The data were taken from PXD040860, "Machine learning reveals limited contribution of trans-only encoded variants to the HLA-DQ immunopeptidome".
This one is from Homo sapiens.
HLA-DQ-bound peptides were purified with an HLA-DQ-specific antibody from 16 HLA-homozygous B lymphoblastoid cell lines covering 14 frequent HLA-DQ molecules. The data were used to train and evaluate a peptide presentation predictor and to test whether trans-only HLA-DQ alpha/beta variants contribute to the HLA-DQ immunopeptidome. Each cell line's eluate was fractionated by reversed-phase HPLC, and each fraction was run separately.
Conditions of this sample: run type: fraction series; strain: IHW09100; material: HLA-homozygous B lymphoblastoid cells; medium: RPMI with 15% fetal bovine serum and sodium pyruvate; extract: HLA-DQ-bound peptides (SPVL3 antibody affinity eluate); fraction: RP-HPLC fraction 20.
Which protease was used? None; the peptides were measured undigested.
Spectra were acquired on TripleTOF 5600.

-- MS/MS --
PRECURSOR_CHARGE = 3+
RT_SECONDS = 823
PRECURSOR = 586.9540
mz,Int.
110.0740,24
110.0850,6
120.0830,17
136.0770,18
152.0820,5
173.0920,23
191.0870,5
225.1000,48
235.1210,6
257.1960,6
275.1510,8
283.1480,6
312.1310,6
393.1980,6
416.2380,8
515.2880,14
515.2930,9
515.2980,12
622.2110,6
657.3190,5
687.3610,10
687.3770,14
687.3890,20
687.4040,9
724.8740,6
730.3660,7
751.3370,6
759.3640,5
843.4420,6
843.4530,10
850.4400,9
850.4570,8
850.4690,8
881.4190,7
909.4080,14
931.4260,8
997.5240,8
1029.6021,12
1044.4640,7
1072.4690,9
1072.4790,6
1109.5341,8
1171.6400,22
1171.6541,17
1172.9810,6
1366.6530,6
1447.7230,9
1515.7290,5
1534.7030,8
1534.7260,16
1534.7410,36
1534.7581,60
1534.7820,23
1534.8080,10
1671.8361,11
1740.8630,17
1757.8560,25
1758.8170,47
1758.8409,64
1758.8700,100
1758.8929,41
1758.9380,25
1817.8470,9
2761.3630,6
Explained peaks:
ion	m/z
imm. H	110.07
imm. F	120.08
imm. Y	136.08
y2	173.09
b2	225.10
b3	312.13
y4	416.24
y5	515.29
y13-17(2+)	759.36
y8	850.44
a7	881.42
b7	909.41
y9	997.52
y12	1447.72
y13	1534.74
y14	1671.84
prec	1758.84
Assignment: SHSMRYFFTSVSRPG
Reliability: high
Precursor error: +5.3 ppm
Backbone bonds with an ion: 8 of 14
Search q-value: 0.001
Protein: HLA class I histocompatibility antigen, A alpha chain (HLA-A, P04439)
Protein positions: 26-40
Measured neutral mass: 1757.840 Da